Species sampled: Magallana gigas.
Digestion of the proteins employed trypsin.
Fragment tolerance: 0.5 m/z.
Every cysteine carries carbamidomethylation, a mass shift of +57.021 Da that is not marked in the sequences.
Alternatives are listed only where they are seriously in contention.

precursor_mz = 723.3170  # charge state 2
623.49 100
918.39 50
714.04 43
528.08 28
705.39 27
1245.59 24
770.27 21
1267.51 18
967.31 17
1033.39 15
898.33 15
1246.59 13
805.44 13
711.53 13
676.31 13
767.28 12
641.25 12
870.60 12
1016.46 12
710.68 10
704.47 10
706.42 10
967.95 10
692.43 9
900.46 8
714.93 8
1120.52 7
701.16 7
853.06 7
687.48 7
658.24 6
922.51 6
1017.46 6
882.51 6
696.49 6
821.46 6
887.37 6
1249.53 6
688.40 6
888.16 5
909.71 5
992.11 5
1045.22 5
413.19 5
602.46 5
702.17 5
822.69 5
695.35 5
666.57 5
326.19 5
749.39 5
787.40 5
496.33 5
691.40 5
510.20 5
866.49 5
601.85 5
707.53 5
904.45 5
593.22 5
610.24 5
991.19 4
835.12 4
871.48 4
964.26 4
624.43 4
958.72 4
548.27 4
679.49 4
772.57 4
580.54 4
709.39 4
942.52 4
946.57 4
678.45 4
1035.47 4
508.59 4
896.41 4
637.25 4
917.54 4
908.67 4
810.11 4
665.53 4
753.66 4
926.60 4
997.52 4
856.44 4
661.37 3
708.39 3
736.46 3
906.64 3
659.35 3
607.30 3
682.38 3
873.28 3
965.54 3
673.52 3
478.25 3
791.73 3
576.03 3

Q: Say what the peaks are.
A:
326.19	y2
413.19	y3
528.08	y4
548.27	b5
641.25	y5
658.24	b6-H2O
676.31	b6
714.04	precursor-H2O²⁺
770.27	y6
787.40	b7-H2O
805.44	b7
898.33	y7
900.46	b8-H2O
918.39	b8
1016.46	b9-NH3
1017.46	b9-NH3+i
1033.39	b9
1120.52	b10
1249.53	b11-H2O
1267.51	b11

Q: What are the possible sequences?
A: ALSEFQEIDSFC
Probability correct: 99%